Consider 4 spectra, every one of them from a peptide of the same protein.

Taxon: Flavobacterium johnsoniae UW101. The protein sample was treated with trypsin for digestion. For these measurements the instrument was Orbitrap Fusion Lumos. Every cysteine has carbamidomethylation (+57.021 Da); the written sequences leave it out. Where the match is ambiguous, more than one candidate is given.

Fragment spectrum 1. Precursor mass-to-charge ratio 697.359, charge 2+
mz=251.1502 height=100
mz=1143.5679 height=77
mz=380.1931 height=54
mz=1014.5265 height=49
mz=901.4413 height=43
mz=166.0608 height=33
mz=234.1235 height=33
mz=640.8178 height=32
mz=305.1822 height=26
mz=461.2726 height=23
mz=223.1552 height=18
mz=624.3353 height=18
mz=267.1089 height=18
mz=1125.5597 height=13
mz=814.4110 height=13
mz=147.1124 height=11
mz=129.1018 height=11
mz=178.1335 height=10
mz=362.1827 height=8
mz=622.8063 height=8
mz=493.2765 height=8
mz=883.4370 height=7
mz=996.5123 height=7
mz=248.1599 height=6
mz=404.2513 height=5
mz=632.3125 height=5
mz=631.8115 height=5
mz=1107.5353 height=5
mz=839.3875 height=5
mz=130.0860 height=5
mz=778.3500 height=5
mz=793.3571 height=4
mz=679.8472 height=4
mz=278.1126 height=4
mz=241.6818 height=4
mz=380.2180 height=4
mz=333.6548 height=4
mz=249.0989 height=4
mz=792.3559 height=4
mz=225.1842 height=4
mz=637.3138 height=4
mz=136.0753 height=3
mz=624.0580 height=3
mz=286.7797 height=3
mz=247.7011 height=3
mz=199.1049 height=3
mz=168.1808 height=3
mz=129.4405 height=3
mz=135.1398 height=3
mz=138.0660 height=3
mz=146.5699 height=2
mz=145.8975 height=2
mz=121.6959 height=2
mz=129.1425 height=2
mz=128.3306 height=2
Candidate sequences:
#1 LHEISW(kyn)YGVGTK	high, 90%
Peaks accounted for:
| m/z | ion |
|---|---|
| 129.1018 | y1-H2O |
| 130.0860 | y1-NH3 |
| 136.0753 | imm Y |
| 147.1124 | y1 |
| 223.1552 | a2 |
| 248.1599 | y2 |
| 249.0989 | int. HE-H2O |
| 251.1502 | b2 |
| 267.1089 | int. HE |
| 278.1126 | int. SW(kyn) |
| 305.1822 | y3 |
| 362.1827 | b3-H2O |
| 380.1931 | b3 |
| 404.2513 | y4 |
| 461.2726 | y5 |
| 493.2765 | b4 |
| 624.3353 | y6 |
| 631.8115 | y11-H2O++ |
| 632.3125 | y11-H2O++ iso1 |
| 640.8178 | y11++ |
| 814.4110 | y7 |
| 883.4370 | y8-H2O |
| 901.4413 | y8 |
| 996.5123 | y9-H2O |
| 1014.5265 | y9 |
| 1125.5597 | y10-H2O |
| 1143.5679 | y10 |

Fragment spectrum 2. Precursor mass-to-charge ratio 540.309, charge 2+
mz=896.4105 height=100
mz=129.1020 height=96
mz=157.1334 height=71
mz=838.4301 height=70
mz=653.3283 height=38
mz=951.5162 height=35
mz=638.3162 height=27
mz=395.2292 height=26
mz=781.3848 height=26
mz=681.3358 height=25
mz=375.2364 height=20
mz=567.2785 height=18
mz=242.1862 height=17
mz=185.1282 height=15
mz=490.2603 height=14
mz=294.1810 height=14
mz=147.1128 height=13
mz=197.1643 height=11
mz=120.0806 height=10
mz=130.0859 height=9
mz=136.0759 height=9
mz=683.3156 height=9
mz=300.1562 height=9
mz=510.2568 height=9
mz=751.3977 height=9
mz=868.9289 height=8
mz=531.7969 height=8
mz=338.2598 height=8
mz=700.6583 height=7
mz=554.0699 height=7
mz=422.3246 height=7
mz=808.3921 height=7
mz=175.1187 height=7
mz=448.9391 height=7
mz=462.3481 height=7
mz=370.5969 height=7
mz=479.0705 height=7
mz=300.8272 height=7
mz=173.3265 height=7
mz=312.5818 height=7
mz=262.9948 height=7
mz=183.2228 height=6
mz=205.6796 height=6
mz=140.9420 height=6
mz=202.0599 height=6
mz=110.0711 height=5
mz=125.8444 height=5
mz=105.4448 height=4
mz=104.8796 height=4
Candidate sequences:
#1 KLSIAGN(deam)TFK	very high, 99%
Peaks accounted for:
| m/z | ion |
|---|---|
| 120.0806 | imm F |
| 129.1020 | y1-H2O |
| 130.0859 | y1-NH3 |
| 147.1128 | y1 |
| 242.1862 | b2 |
| 294.1810 | y2 |
| 395.2292 | y3 |
| 510.2568 | y4 |
| 531.7969 | parent-NH3++ |
| 567.2785 | y5 |
| 638.3162 | y6 |
| 751.3977 | y7 |
| 838.4301 | y8 |
| 951.5162 | y9 |

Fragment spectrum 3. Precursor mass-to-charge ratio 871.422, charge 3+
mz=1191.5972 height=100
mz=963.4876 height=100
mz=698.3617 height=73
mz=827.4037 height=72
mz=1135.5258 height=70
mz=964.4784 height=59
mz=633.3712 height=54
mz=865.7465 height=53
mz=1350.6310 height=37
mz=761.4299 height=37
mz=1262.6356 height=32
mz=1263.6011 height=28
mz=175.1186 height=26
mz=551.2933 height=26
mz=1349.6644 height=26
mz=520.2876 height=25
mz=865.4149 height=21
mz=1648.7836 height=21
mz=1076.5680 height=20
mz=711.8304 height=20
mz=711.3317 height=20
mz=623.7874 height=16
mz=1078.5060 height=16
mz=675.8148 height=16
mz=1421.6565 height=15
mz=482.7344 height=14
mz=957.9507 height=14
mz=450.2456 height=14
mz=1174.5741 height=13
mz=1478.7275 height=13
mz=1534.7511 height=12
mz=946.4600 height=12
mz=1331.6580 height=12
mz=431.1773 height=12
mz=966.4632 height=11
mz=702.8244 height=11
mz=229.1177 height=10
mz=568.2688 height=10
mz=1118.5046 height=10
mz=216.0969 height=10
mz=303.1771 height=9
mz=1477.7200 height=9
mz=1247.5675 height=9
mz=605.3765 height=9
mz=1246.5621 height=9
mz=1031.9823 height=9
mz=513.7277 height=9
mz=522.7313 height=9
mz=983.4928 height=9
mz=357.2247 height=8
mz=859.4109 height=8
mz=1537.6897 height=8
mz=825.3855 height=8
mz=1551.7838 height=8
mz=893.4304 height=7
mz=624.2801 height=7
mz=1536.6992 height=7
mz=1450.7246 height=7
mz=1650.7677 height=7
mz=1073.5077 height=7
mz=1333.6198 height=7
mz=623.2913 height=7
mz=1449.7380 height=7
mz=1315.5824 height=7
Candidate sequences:
#1 RTVYIQSDLDASQGNHEFTFQR	very high, 99%
Peaks accounted for:
| m/z | ion |
|---|---|
| 175.1186 | y1 |
| 216.0969 | int. QS |
| 229.1177 | int. DL |
| 303.1771 | y2 |
| 357.2247 | b3 |
| 431.1773 | int. SDLD |
| 450.2456 | y3 |
| 482.7344 | y7++ |
| 520.2876 | b4 |
| 551.2933 | y4 |
| 568.2688 | y9++ |
| 605.3765 | a5 |
| 623.2913 | y10-H2O++ |
| 623.7874 | y10-NH3++ |
| 633.3712 | b5 |
| 675.8148 | y11++ |
| 698.3617 | y5 |
| 702.8244 | y12-NH3++ |
| 711.3317 | y12++ |
| 711.8304 | y12++ iso1 |
| 761.4299 | b6 |
| 825.3855 | y14++ |
| 827.4037 | y6 |
| 865.4149 | parent-H2O+++ |
| 865.7465 | parent-NH3+++ |
| 893.4304 | b16++ |
| 946.4600 | b8-NH3 |
| 957.9507 | b17++ |
| 963.4876 | b8 |
| 1076.5680 | b9 |
| 1078.5060 | y8 |
| 1118.5046 | y9-NH3 |
| 1135.5258 | y9 |
| 1174.5741 | b10-NH3 |
| 1191.5972 | b10 |
| 1246.5621 | y10-NH3 |
| 1247.5675 | y10-NH3 iso1 |
| 1262.6356 | b11 |
| 1331.6580 | b12-H2O |
| 1349.6644 | b12 |
| 1421.6565 | y12 |
| 1449.7380 | a13 |
| 1477.7200 | b13 |
| 1478.7275 | b13 iso1 |
| 1534.7511 | b14 |
| 1648.7836 | b15 |

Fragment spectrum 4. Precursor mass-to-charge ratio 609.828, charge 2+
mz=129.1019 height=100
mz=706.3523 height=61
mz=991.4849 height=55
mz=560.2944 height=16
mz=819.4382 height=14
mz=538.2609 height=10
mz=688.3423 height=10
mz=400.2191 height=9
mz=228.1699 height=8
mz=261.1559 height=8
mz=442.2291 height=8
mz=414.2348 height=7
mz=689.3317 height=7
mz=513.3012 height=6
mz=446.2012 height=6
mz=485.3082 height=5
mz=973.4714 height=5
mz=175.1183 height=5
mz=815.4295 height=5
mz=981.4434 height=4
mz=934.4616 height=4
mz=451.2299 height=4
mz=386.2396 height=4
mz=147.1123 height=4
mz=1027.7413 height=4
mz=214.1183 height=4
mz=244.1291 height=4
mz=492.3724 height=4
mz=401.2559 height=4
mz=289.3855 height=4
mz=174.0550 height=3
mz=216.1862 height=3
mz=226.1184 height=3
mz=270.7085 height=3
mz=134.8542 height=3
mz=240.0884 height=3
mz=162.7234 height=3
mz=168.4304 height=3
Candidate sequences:
#1 VKGDIPASW(kyn)NK	high, 90%
Peaks accounted for:
| m/z | ion |
|---|---|
| 129.1019 | y1-H2O |
| 147.1123 | y1 |
| 228.1699 | b2 |
| 244.1291 | y2-NH3 |
| 261.1559 | y2 |
| 400.2191 | b4 |
| 414.2348 | int. KGDI |
| 446.2012 | int. PASW(kyn) |
| 451.2299 | y3 |
| 485.3082 | a5 |
| 513.3012 | b5 |
| 538.2609 | y4 |
| 560.2944 | y10++ |
| 688.3423 | y6-H2O |
| 689.3317 | y6-NH3 |
| 706.3523 | y6 |
| 819.4382 | y7 |
| 934.4616 | y8 |
| 973.4714 | y9-H2O |
| 991.4849 | y9 |

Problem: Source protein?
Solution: Leucine-rich repeat-containing protein, typical subtype (Fjoh_3247, A5FEV4).